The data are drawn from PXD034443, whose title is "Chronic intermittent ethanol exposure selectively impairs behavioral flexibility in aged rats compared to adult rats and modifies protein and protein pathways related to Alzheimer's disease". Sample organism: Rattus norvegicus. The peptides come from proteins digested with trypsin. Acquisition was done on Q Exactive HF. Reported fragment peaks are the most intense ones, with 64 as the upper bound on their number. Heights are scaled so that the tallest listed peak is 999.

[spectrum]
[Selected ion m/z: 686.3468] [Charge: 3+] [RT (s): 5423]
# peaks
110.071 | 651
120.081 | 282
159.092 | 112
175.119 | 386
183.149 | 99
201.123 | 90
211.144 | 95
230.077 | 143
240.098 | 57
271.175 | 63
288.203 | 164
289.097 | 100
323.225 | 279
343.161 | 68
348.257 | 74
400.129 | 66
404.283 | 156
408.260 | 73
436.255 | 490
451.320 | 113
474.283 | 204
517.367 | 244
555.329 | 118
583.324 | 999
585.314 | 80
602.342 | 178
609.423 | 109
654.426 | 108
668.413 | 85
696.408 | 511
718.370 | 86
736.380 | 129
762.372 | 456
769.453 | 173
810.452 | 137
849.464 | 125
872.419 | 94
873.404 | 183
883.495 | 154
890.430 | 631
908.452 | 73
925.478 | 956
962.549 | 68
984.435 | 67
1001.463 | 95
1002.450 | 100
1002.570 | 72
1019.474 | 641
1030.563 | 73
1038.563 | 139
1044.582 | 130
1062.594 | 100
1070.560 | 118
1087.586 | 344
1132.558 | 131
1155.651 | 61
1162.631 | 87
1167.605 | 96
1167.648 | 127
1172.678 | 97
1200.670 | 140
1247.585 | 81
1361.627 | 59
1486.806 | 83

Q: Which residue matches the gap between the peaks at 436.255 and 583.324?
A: The difference is 147.069, which corresponds to phenylalanine (F), residue mass 147.068.

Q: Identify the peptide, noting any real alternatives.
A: [TMTpro]-MFINDLEQC[Carbamidomethyl]QWIR - high

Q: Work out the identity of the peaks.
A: 120.081: F immonium | 159.092: W immonium | 175.119: y1 | 230.077: internal ND | 271.175: y2-17 | 288.203: y2 | 289.097: internal QC[Carbamidomethyl] | 343.161: internal IND | 408.260: a1 | 436.255: b1 | 474.283: y3 | 555.329: a2 | 583.324: b2 | 585.314: y4-17 | 602.342: y4 | 668.413: a3 | 696.408: b3 | 762.372: y5 | 810.452: b4 | 873.404: y6-17 | 890.430: y6 | 908.452: b5-17 | 925.478: b5 | 1001.463: y7-18 | 1002.450: y7-17 | 1019.474: y7 | 1038.563: b6 | 1132.558: y8 | 1167.605: b7 | 1247.585: y9 | 1361.627: y10